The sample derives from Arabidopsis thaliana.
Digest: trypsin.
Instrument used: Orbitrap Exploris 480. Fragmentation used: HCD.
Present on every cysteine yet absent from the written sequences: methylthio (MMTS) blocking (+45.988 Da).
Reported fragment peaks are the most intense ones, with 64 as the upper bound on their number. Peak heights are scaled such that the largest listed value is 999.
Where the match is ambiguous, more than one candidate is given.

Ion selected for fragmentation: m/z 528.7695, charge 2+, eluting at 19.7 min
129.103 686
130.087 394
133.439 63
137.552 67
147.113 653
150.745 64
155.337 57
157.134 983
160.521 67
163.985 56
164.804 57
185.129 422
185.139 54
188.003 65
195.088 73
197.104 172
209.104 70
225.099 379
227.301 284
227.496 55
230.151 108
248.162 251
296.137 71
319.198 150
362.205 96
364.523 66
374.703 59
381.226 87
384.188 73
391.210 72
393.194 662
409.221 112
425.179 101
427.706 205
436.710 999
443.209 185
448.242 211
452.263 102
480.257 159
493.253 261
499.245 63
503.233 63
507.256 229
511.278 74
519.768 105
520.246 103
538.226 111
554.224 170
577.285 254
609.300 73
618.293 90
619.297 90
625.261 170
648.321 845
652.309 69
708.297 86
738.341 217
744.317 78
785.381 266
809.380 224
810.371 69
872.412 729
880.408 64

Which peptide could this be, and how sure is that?
ALSHAEEATK
Confidence in the match: high
Next best: none found

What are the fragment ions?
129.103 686 [y1-H2O+]
130.087 394 [y1-NH3+]
133.439 63 [n/a]
137.552 67 [n/a]
147.113 653 [y1+]
150.745 64 [n/a]
155.337 57 [n/a]
157.134 983 [a2+]
160.521 67 [n/a]
163.985 56 [n/a]
164.804 57 [n/a]
185.129 422 [b2+]
185.139 54 [n/a]
188.003 65 [n/a]
195.088 73 [n/a]
197.104 172 [internal SH-CO]
209.104 70 [internal HA]
225.099 379 [internal SH]
227.301 284 [n/a]
227.496 55 [n/a]
230.151 108 [y2-H2O+]
248.162 251 [y2+]
296.137 71 [internal SHA]
319.198 150 [y3+]
362.205 96 [n/a]
364.523 66 [n/a]
374.703 59 [n/a]
381.226 87 [a4+]
384.188 73 [y7-H2O++]
391.210 72 [b4-H2O+]
393.194 662 [y7++]
409.221 112 [b4+]
425.179 101 [internal SHAE]
427.706 205 [y8-H2O++]
436.710 999 [y8++]
443.209 185 [n/a]
448.242 211 [y4+]
452.263 102 [a5+]
480.257 159 [b5+]
493.253 261 [y9++]
499.245 63 [n/a]
503.233 63 [n/a]
507.256 229 [n/a]
511.278 74 [n/a]
519.768 105 [prec-H2O++]
520.246 103 [n/a]
538.226 111 [n/a]
554.224 170 [n/a]
577.285 254 [y5+]
609.300 73 [b6+]
618.293 90 [n/a]
619.297 90 [n/a]
625.261 170 [n/a]
648.321 845 [y6+]
652.309 69 [n/a]
708.297 86 [n/a]
738.341 217 [b7+]
744.317 78 [n/a]
785.381 266 [y7+]
809.380 224 [b8+]
810.371 69 [n/a]
872.412 729 [y8+]
880.408 64 [n/a]

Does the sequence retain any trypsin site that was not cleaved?
Zero missed sites.

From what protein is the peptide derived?
Putative WEB family protein At1g65010, chloroplastic (At1g65010, F4I8B9), residues 210 to 219; the same sequence is also encoded elsewhere (other genes: 8).